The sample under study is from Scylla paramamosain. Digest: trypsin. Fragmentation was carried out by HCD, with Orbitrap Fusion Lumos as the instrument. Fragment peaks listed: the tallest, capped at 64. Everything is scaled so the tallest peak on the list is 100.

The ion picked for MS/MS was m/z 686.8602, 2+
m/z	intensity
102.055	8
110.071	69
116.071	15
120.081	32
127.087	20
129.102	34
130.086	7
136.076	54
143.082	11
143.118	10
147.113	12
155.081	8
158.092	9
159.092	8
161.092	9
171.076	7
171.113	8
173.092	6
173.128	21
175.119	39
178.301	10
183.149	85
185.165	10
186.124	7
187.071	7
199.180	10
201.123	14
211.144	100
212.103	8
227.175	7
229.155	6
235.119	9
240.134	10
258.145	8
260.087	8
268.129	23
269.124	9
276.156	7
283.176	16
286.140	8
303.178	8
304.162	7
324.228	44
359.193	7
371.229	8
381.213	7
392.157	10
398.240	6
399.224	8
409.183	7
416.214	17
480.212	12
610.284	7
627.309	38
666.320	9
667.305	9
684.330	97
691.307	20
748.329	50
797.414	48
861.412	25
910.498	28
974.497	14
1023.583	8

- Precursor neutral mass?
  Using (m/z − 1.00728) × 2, the mass is 1371.706 Da.

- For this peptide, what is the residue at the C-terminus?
  Lysine, i.e. K.

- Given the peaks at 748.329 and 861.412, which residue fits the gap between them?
  The observed gap, 113.083, agrees with the residue mass of leucine or isoleucine (L/I), 113.084.

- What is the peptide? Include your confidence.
  #1 STPLLLGPNGM(+15.99)EK: 99%

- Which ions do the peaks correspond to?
  684.330 is y7-CH4SO, 748.329 is y7, 797.414 is y8-CH4SO, 627.309 is y6-CH4SO, 129.102 is y1-H2O, 910.498 is y9-CH4SO, 861.412 is y8, 268.129 is b3-H2O, 691.307 is y6, 416.214 is y4-CH4SO, 974.497 is y9, 480.212 is y4, 147.113 is y1, 161.092 is a2, 258.145 is a3, 102.055 is immonium E, 1023.583 is y10-CH4SO, 286.140 is b3, 371.229 is a4, 399.224 is b4, 381.213 is b4-H2O, 359.193 is y3-CH4SO, 130.086 is y1-NH3, 276.156 is y2, 171.076 is b2-H2O

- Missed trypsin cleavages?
  No.

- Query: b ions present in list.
  b3 and b4.

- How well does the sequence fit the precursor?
  The m/z should be 686.8607 in theory, so the error is -0.7 ppm.